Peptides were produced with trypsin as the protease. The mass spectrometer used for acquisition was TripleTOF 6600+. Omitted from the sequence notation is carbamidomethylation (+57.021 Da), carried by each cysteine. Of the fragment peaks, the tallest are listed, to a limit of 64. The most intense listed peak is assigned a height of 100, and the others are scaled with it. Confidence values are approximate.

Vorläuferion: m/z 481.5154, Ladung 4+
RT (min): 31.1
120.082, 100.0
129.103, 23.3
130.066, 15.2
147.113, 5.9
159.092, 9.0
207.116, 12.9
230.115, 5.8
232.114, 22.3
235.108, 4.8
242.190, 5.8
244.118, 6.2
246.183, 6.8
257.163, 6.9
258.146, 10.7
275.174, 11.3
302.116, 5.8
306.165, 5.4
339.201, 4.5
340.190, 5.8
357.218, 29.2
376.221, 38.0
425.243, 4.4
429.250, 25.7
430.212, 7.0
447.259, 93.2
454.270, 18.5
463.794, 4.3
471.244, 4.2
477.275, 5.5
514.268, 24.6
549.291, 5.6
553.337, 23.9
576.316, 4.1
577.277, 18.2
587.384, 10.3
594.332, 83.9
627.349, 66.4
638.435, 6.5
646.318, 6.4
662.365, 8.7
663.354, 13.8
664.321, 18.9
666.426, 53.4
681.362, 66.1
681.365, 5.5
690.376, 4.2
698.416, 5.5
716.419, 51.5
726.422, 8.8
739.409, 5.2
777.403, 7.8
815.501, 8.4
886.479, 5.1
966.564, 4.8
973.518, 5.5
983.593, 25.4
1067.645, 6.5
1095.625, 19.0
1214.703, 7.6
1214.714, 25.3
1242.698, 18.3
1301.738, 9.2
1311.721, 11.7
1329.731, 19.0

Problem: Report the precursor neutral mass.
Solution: Taking the proton mass 1.00728 off the m/z and then multiplying by 4 gives 1922.032 Da.

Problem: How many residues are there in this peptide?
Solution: Peptide length = 16 residues.

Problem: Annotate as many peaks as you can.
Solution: 120.08 [Imm-F] | 129.10 [y1-H2O] | 147.11 [y1] | 159.09 [Imm-W] | 207.12 [internal FS-CO] | 230.12 [internal TQ] | 235.11 [internal FS] | 242.19 [b2] | 257.16 [y2-H2O] | 258.15 [y2-NH3] | 275.17 [y2] | 302.12 [internal DW] | 339.20 [b3-H2O] | 340.19 [b3-NH3] | 357.22 [b3] | 376.22 [y3] | 425.24 [internal LDPV] | 429.25 [y4-H2O] | 430.21 [internal KDW] | 447.26 [y4] | 454.27 [b4] | 553.34 [b5] | 576.32 [y5-H2O] | 594.33 [y5] | 663.35 [y6-H2O] | 666.43 [b6] | 681.36 [y6] | 1095.63 [b9] | 1214.70 [a10] | 1242.70 [b10] | 1301.74 [a11] | 1311.72 [b11-H2O] | 1329.73 [b11]

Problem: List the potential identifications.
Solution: KLDPVIKDWFSFATQK (prob. 99%)

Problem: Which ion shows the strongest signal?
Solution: The signal at m/z 120.082 is annotated Imm-F: the immonium ion of phenylalanine.

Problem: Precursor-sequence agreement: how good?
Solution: theoretical_mz=481.5148; error=+1.2 ppm.

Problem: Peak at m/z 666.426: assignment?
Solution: m/z: 666.426 | Ion: b6 | Description: the first 6 residues (KLDPVI), charge 1+

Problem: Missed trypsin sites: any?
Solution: 2: after K1 and K7.